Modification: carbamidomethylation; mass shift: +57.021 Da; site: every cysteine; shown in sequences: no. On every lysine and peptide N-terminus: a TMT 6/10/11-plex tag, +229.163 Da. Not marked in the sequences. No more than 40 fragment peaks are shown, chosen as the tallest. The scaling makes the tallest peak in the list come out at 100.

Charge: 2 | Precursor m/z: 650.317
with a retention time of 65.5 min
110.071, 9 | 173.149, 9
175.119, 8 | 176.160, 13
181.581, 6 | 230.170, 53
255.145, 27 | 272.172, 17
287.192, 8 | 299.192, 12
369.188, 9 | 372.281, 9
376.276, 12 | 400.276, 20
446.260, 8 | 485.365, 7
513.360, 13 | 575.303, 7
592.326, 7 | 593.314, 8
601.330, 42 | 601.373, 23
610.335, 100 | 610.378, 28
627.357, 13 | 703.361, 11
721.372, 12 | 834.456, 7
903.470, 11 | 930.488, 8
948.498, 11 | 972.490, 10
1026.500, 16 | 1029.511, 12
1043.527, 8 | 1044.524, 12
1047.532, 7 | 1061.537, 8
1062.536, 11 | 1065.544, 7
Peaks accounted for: 175.119 [y1 +R], 272.172 [y2 +P], 627.357 [y5 +QLN], 903.470 [y7 +FE], 255.145 [y2-NH3], 369.188 [y3-NH3], 610.335 [y5-NH3], 446.260 [b2-H3PO4], 575.303 [b3-H3PO4], 703.361 [b4-H3PO4], 930.488 [b6-H3PO4], 601.330 [prec-H3PO4^2+], 230.170 [intact tag]
Candidate peptides:
- S[Phospho]FEQLNPR - confident, 99%
Modifications: phosphorylation on S1; Matched intensity: 51%; Bond coverage: 4 of 7; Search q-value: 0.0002; Protein's organism: Plasmodium falciparum; Measured neutral mass: 1298.619 Da; Order taken from the database: F2-E3, Q4-N6

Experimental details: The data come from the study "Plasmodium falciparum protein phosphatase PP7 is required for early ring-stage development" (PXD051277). Origin (species): Plasmodium falciparum 3D7. Sample conditions: strain: 3D7 DiCre PP7-HA:loxP; material: schizonts (saponin-lysed parasite pellet); medium: RPMI 1640 with Albumax II in human erythrocytes; extract: SMOAC phosphopeptide enrichment, basic reversed-phase fractionation; tmt channels: vehicle (DMSO) vs rapamycin-induced PP7 disruption, 5 each; fraction: fraction 4. The digest was prepared with trypsin. Fragment spectra were generated by HCD and measured on Orbitrap Eclipse.